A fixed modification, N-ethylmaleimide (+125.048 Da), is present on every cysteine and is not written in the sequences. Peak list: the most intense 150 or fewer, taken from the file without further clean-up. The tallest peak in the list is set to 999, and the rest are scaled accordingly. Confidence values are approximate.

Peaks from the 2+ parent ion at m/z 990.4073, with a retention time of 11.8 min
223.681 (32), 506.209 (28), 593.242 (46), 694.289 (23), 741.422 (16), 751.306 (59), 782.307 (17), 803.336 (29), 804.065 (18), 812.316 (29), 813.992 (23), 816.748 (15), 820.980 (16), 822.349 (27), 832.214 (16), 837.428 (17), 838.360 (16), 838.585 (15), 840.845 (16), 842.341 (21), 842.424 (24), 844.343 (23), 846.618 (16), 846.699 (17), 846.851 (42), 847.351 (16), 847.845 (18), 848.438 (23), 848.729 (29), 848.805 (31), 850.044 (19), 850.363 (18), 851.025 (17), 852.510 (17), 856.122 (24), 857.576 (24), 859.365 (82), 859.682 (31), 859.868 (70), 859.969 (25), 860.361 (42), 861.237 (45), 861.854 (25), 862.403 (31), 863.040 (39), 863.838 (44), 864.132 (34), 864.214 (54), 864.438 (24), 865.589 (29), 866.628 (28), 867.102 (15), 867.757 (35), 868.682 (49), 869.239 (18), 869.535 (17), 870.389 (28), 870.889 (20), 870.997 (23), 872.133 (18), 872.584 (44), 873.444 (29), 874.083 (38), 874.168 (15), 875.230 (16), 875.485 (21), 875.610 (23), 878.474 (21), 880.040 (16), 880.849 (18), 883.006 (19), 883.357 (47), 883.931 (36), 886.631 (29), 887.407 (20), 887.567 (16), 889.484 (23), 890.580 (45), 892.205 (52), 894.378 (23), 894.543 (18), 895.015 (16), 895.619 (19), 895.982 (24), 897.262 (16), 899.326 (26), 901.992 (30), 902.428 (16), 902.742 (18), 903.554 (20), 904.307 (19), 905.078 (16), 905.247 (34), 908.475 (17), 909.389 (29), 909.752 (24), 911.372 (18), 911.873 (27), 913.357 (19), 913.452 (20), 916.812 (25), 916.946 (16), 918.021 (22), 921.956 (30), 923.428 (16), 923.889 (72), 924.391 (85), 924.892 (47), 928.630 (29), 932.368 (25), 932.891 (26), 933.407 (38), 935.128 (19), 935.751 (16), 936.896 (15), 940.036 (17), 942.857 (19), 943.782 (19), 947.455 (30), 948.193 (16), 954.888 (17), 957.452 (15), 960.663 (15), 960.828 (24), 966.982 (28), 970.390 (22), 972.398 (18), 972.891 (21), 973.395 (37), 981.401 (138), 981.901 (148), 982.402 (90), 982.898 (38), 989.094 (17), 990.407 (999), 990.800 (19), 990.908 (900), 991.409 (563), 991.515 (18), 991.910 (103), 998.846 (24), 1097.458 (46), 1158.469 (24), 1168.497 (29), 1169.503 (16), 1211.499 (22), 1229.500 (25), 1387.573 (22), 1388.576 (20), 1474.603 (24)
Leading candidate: ASESANDHASTSAGTSKDED
Posterior probability: 99%
Modifications: none; Monoisotopic mass: 1978.7988 Da; Matched intensity: 60%; Bond coverage: 14 of 19; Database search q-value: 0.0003; Source protein: Coronin (coro, A0A0B4KEJ7); Position in protein: 516-535
Annotated peaks:
990.41	precursor++
990.91	precursor++ isotope
991.41	precursor++ 2nd isotope
981.90	precursor-H2O++ isotope
981.40	precursor-H2O++
991.91	precursor++ 3rd isotope
982.40	precursor-H2O++ 2nd isotope
924.39	b19++ isotope
859.37	b18++
923.89	b19++
859.87	b18++ isotope
751.31	y7+
883.36	b9+
924.89	b19++ 2nd isotope
1097.46	y11+
593.24	y5+
846.85	y17++
982.90	precursor-H2O++ 3rd isotope
803.34	y16++
1168.50	y12+
812.32	b8+
506.21	y4+
822.35	y8+
911.87	y18++ isotope
1229.50	b13+
1474.60	b16+
1158.47	b12+
694.29	y6+
970.39	b10+
1211.50	b13-H2O+
1387.57	b15+
1388.58	b15+ isotope
850.36	b18-H2O++
911.37	y18++
954.89	y19++
1169.50	y12+ isotope
847.35	y17++ isotope

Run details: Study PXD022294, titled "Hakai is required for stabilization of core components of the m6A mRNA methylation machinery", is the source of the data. The specimen is from Drosophila melanogaster. Experimental condition: strain: S2R+; material: cells; silac mix: Hakai knockdown (heavy) vs lacZ control knockdown (light), forward. Protein digestion was performed with trypsin. The measurements used Q Exactive Plus as the mass spectrometer and HCD for fragmentation.